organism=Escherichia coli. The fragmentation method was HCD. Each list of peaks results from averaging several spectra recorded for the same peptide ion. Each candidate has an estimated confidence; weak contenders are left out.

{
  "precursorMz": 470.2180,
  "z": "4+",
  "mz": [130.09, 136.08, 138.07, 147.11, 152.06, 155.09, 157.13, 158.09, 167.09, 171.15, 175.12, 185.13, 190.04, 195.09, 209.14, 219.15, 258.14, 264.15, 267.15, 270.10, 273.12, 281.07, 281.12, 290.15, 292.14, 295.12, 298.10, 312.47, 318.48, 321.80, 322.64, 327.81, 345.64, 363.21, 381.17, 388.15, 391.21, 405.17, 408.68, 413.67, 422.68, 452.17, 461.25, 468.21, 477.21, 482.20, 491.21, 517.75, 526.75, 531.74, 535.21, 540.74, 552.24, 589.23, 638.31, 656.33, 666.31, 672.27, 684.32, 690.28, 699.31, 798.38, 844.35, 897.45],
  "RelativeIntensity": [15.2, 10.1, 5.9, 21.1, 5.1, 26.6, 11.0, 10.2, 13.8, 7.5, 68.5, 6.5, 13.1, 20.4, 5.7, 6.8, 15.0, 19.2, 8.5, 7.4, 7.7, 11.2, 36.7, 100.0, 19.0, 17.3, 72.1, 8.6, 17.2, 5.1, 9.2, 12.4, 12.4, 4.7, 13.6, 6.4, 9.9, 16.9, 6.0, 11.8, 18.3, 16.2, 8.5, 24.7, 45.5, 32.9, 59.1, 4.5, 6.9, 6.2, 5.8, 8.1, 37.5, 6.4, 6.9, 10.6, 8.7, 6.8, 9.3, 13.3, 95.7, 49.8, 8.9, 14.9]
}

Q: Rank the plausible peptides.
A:
1) HC[+57.0215]PGHTPGHVVFFDDR (almost certain)

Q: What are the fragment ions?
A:
175.12 y1
290.15 y2
405.17 y3
552.24 y4
699.31 y5
798.38 y6
897.45 y7
298.10 b2
452.17 b4
589.23 b5
295.12 b5(2+)
690.28 b6
345.64 b6(2+)
844.35 b8
422.68 b8(2+)
491.21 b9(2+)
327.81 b9(3+)
540.74 b10(2+)
158.09 y1-NH3
273.12 y2-NH3
388.15 y3-NH3
535.21 y4-NH3
672.27 b6-H2O
413.67 b8-H2O(2+)
482.20 b9-H2O(2+)
531.74 b10-H2O(2+)
270.10 a2
167.09 int GH-CO
195.09 int GH
292.14 int PGH
391.21 int PGHV

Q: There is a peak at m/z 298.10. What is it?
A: Ion b2 is the peak at m/z 298.10: the first 2 residues (HC), charge 1+.

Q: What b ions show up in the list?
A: b2, b4, b5, b6, b8, b9 and b10.

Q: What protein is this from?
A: Hydroxyacylglutathione hydrolase GloC (gloC, P75849), residues 128 to 143.